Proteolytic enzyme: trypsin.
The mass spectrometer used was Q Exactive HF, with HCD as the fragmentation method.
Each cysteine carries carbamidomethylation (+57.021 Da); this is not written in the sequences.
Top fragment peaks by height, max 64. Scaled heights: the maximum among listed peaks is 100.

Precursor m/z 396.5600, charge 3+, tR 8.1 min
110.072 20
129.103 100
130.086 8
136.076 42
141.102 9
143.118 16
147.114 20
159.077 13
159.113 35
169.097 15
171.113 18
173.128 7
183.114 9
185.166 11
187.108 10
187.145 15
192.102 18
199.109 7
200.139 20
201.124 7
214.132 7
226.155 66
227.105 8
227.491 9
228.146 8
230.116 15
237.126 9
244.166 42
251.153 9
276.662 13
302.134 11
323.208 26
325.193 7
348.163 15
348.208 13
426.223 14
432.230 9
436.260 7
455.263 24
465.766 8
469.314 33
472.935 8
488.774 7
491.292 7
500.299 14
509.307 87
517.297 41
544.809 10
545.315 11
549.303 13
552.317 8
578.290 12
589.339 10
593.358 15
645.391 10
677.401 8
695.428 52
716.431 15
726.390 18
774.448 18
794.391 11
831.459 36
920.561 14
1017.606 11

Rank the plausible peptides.
VASVDAKPTATK [confident]

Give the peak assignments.
129.103 = y1-H2O, 517.297 = y5, 831.459 = y8, 147.114 = y1, 171.113 = b2, 143.118 = a2, 716.431 = y7, 545.315 = y11++ isotope, 544.809 = y11++, 645.391 = y6, 130.086 = y1-NH3, 465.766 = y9++

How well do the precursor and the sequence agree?
The expected m/z is 396.5592, making the error +2.0 ppm.

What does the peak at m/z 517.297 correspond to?
Peak m/z 517.297 -> y5: the last 5 residues (PTATK), charge 1+.